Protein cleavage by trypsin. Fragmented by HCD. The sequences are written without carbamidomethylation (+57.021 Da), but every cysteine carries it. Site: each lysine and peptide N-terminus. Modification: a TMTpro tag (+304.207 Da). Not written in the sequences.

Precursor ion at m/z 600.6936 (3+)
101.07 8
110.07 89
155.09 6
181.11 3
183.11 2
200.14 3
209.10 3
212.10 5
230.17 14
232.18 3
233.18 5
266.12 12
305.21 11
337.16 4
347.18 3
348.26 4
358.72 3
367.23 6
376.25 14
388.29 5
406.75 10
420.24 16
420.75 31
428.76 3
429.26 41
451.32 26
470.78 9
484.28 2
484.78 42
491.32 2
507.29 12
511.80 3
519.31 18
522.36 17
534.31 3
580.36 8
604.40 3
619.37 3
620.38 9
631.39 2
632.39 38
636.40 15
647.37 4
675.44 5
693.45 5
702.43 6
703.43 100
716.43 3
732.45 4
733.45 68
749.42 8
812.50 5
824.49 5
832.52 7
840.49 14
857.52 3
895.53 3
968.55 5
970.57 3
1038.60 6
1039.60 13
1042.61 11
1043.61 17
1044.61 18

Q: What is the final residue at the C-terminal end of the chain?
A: It is lysine (K).

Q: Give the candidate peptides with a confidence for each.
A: {"DVLAHQVPNAK": "secure, 99%"}

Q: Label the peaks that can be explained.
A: 101.07 = Q immonium, 110.07 = H immonium, 181.11 = int. AH-CO, 209.10 = int. AH, 212.10 = int. PN, 266.12 = int. HQ, 305.21 = intact tag, 337.16 = int. AHQ, 358.72 = y4-NH3^2, 367.23 = y4^2, 420.24 = b1, 420.75 = b5^2, 451.32 = y1, 484.78 = b6^2, 491.32 = a2, 519.31 = b2, 522.36 = y2, 534.31 = b7^2, 604.40 = a3, 619.37 = y3-NH3, 632.39 = b3, 636.40 = y3, 675.44 = a4, 703.43 = b4, 716.43 = y4-NH3, 733.45 = y4, 812.50 = a5, 832.52 = y5, 840.49 = b5, 968.55 = b6

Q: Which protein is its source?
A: Ribosome biogenesis protein NOP53 (NOP53, Q9NZM5, Homo sapiens), residues 133 to 143.

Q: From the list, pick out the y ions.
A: y1, y2, y3, y4 and y5.

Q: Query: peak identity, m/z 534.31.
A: The ion observed at m/z 534.31 is b7^2. It represents the first 7 residues (DVLAHQV), charge 2+.

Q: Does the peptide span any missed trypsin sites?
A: None were missed.